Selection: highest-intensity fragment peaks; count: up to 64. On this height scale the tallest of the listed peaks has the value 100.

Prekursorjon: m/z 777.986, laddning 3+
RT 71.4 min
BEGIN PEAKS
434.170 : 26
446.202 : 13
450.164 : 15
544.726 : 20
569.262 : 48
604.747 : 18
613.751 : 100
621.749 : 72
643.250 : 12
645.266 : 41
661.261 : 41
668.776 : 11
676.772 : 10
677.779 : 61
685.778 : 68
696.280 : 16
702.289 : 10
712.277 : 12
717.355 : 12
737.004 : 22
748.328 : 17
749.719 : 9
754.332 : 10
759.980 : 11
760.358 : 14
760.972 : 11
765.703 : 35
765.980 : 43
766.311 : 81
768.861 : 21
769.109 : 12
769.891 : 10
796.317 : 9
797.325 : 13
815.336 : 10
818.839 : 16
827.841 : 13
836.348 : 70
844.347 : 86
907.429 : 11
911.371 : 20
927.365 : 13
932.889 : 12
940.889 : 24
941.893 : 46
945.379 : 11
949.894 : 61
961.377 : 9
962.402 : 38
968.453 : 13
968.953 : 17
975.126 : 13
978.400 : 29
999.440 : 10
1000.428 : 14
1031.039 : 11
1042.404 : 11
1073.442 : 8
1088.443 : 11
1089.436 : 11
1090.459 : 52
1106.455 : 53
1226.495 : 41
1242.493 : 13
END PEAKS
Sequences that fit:
  NSM[Oxidation]TPNPGYQPSMNTSDMMGR [fairly confident, 85%]
Modified residues: oxidation on M3 | Formula: C92H146N28O35S4 | Intensity explained: 40% | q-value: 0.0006 | Source protein: AT-rich interactive domain-containing protein 1A (Arid1a, A2BH40) | Neutral mass: 2330.936 Da | Order not fixed by the main ion series: N1-T4, P5-N6, P7-G8, P11-S12, S16-R21
Peaks accounted for: int(SMNT) = 434.170, int(PGYQ) = 446.202, b4 = 450.164, y11-H2O++ = 604.747, y11++ = 613.751, b6-H2O = 643.250, b6 = 661.261, y12-H2O++ = 668.776, y12++ = 677.779, y6 = 696.280, y7 = 797.325, b8 = 815.336, y15-NH3++ = 827.841, y15++ = 836.348, y8 = 911.371, y17-H2O++ = 932.889, y17++ = 941.893, b9-NH3 = 961.377, b9 = 978.400, y9 = 1042.404, b10-H2O = 1088.443, b10-NH3 = 1089.436, b10 = 1106.455, y11 = 1226.495

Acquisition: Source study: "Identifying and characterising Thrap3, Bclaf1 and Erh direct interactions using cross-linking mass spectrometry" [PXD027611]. Sampled organism(s): Mus musculus. Sample conditions: strain: mouse embryonic stem cells; material: nuclear extract; treatment: DSSO cross-linking; extract: anti-ARID1A immunoprecipitation, high-pH reversed-phase fractionated. Proteolysis: trypsin. MS instrument: Orbitrap Fusion Lumos | fragmentation: CID.